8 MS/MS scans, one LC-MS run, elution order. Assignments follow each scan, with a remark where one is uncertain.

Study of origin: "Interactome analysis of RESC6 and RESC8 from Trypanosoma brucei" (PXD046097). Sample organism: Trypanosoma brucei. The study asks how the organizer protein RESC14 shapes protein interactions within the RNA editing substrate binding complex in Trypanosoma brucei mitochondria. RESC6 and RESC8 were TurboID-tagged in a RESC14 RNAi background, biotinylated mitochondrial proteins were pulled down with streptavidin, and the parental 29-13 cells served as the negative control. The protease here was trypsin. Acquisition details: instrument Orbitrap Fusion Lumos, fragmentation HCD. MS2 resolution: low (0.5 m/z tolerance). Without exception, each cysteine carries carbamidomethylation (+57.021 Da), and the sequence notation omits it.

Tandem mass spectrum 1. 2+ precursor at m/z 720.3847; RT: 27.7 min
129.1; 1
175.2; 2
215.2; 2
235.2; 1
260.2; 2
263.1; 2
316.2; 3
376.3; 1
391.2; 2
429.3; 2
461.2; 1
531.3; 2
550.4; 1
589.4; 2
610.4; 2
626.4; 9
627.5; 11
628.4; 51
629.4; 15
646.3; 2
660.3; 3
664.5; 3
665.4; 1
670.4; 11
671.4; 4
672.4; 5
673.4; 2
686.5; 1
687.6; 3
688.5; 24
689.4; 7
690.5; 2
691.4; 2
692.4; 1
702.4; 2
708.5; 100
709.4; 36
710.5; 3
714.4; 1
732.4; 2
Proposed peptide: unidentified
Observed mass: 1438.755 Da

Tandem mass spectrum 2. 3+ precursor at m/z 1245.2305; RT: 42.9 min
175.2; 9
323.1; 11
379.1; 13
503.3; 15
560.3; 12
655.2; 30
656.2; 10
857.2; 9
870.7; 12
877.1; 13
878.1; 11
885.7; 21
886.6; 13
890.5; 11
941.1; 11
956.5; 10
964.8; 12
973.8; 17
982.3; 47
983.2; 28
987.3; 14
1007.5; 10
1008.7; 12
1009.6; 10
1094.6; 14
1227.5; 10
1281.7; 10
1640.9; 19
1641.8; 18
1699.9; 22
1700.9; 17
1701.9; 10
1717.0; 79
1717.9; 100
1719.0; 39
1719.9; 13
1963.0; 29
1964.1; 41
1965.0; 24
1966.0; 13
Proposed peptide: not identified
Observed mass: 3732.670 Da

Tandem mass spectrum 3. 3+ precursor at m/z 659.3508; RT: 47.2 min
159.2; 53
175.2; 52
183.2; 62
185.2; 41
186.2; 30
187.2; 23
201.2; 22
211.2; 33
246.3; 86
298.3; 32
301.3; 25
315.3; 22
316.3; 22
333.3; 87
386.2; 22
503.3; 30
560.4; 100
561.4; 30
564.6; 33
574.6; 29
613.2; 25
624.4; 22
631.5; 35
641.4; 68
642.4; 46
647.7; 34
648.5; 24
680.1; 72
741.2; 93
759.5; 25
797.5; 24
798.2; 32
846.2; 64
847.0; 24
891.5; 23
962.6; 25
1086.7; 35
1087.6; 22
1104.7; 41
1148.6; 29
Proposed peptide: GDLPLSVAHGNRPTIDWK
Confidence in the match: 90%
Also possible: none close
Calculated mass: 1975.0276 Da
Backbone bonds with an ion: 7 of 17
From protein: Uncharacterized protein (Tb03.48O8.610, Q582U4)
Organism: Trypanosoma brucei
Observed mass: 1975.031 Da
Residues whose order the peaks leave open: G1-L3, S6-V7, A8-H9, G10-R12, P13-D16, W17-K18
Fragment annotation: 741.2 = y_13++ | 333.3 = y_2 | 846.2 = y_15++ | 159.2 = imm(W) | 1086.7 = y_9 | 647.7 = y_11++ | 564.6 = y_15+++ | 759.5 = y_6 | 797.5 = y_14++ | 316.3 = y_2-NH3 | 315.3 = y_2-H2O | 1087.6 = y_9 M+1

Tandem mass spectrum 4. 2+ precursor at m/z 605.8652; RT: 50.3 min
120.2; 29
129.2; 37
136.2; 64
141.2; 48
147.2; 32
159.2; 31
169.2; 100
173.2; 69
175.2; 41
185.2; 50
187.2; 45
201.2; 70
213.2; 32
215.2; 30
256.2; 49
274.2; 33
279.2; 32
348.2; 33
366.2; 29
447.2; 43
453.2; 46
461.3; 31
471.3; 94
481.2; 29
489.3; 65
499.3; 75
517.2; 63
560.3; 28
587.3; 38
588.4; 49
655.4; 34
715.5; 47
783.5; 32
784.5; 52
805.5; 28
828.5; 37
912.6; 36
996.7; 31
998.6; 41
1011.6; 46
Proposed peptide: VLTLEGNPVLR
Confidence in the match: 60%
Also possible: none close
Observed mass: 1209.716 Da
Fragment annotation: 784.5 = y_7 | 185.2 = a_2 | 998.6 = y_9 | 175.2 = y_1 | 655.4 = y_6 | 213.2 = b_2

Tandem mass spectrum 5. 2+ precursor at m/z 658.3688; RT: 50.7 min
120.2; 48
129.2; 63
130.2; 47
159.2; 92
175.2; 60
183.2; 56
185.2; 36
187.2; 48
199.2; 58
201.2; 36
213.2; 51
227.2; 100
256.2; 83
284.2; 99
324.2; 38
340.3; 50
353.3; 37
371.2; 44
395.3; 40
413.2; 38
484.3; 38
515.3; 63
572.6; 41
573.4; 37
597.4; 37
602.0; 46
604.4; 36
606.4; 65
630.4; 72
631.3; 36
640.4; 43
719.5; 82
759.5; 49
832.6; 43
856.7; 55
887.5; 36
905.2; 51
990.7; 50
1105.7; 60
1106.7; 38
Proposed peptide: LPDGTIISLGSSR
Confidence in the match: 90%
Also possible: none close
Calculated mass: 1314.7143 Da
Backbone bonds with an ion: 7 of 12
From protein: Actin, putative (Tb09.160.3960, Q38F11)
Organism: Trypanosoma brucei
Observed mass: 1314.723 Da
Residues whose order the peaks leave open: G4-T5, S8-S12
Fragment annotation: 719.5 = y_7 | 606.4 = y_6 | 1105.7 = y_11 | 175.2 = y_1 | 183.2 = a_2 | 990.7 = y_10 | 602.0 = y_12++ | 832.6 = y_8 | 1106.7 = y_11 M+1 | 484.3 = b_5 | 597.4 = b_6

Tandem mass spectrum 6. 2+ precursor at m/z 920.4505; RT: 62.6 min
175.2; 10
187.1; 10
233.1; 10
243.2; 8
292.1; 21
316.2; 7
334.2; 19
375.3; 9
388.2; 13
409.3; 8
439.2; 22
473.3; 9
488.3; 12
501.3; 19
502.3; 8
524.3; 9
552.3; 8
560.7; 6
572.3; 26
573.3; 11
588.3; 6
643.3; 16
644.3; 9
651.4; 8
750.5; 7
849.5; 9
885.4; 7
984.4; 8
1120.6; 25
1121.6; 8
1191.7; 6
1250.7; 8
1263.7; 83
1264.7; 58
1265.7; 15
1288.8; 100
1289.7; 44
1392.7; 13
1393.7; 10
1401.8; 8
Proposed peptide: SGFM[+15.9949]LPAPMLTSTDVTR
Confidence in the match: 85%
Also possible: none close
Calculated mass: 1838.8907 Da
Backbone bonds with an ion: 7 of 16
From protein: Large ribosomal subunit protein uL4 (RPL4, P49669)
Organism: Trypanosoma brucei
Observed mass: 1838.886 Da
Residues whose order the peaks leave open: S1-F3, P8-D14, V15-T16
Fragment annotation: 1288.8 = y_12 | 1289.7 = y_12 M+1 | 1120.6 = y_10 | 439.2 = b_4 | 292.1 = b_3 | 175.2 = y_1 | 524.3 = a_5 | 473.3 = y_4-NH3 | 375.3 = y_3 | 1121.6 = y_10 M+1 | 1401.8 = y_13 | 552.3 = b_5 | 1191.7 = y_11 | 560.7 = y_10++

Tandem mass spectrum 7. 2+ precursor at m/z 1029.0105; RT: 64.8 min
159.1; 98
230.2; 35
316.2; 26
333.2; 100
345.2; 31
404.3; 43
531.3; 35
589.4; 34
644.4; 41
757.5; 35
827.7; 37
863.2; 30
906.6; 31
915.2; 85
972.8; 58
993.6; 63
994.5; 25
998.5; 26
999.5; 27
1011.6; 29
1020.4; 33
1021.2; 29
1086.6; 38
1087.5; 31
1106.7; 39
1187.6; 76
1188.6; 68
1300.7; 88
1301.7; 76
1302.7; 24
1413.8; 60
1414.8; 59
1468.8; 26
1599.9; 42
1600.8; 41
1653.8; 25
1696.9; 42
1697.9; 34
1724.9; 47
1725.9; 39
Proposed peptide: VLYM[+15.9949]SNNLISSWTEIDR
Confidence in the match: 60%
Also possible: none close
Observed mass: 2056.006 Da
Fragment annotation: 159.1 = imm(W) | 993.6 = y_8 | 1106.7 = y_9 | 1020.4 = parent-H2O++ | 906.6 = y_7 | 994.5 = y_8 M+1

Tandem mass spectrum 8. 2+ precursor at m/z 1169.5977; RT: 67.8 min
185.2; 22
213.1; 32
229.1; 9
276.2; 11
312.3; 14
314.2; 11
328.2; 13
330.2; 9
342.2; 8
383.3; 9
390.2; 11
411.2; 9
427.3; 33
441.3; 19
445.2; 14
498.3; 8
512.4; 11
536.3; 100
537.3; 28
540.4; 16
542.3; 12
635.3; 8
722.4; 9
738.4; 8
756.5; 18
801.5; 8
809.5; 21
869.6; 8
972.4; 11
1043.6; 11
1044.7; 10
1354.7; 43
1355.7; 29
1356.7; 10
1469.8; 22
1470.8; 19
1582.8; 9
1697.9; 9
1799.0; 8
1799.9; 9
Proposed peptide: no confident match
Observed mass: 2337.181 Da